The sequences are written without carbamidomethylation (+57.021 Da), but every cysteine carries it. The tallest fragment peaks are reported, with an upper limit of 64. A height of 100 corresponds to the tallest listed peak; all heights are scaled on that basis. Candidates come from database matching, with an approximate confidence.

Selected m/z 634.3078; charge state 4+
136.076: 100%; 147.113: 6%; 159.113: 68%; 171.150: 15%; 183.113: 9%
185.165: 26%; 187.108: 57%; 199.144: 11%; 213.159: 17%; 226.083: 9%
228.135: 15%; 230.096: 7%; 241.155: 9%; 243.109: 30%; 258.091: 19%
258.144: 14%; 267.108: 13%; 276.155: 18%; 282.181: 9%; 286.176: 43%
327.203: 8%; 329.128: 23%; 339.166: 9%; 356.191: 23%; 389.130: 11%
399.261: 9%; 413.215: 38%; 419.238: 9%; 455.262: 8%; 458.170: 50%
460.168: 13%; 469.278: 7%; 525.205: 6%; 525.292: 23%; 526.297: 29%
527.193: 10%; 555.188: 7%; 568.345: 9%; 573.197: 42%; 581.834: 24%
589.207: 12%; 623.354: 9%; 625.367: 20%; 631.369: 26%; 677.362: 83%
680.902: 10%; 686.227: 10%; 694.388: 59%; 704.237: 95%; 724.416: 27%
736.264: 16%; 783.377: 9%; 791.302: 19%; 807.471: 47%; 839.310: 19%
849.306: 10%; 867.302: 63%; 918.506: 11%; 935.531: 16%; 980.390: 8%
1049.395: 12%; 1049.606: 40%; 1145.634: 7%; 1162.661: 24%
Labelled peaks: no assignments
Match: no confident match
Precursor neutral mass: 2533.202 Da

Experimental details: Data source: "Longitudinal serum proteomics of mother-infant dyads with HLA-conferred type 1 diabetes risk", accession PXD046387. The specimen is from Homo sapiens. Sample details: material: cord blood serum; clinical group: HLA-conferred type 1 diabetes risk; time: birth. The proteins were cleaved with trypsin. Measured on Q Exactive HF (HCD).